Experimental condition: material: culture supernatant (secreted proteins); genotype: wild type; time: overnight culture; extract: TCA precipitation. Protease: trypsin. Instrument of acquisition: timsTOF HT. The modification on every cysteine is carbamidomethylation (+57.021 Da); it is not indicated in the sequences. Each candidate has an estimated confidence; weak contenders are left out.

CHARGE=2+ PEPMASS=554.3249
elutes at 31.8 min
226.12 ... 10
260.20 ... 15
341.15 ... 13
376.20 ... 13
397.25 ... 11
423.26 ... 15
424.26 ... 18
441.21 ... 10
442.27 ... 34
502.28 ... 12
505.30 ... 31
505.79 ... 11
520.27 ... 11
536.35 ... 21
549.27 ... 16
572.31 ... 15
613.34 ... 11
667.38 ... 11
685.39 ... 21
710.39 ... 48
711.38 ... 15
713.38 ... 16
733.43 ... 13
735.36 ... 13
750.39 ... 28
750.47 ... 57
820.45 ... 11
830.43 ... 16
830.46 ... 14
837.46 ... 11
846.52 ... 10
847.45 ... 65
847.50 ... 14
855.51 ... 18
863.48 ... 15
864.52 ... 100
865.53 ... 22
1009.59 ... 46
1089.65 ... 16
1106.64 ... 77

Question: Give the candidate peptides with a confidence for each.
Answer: DKNTILYIK, 99%

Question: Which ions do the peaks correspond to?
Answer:
- y7, 864.52
- y6, 750.47
- internal NTIL, 442.27
- y4, 536.35
- b6, 685.39
- b7-H2O, 830.43
- b5, 572.31
- y2, 260.20
- y3, 423.26
- y7-NH3, 847.50
- b3-NH3, 341.15
- b6-H2O, 667.38
- y7-H2O, 846.52
- b2-H2O, 226.12
- b4-H2O, 441.21

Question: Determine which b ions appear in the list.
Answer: b5 and b6.

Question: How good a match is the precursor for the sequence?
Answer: By calculation the m/z is 554.3241, which means an error of +1.5 ppm.

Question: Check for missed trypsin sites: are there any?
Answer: Cleavage was missed after K2, for a total of 1.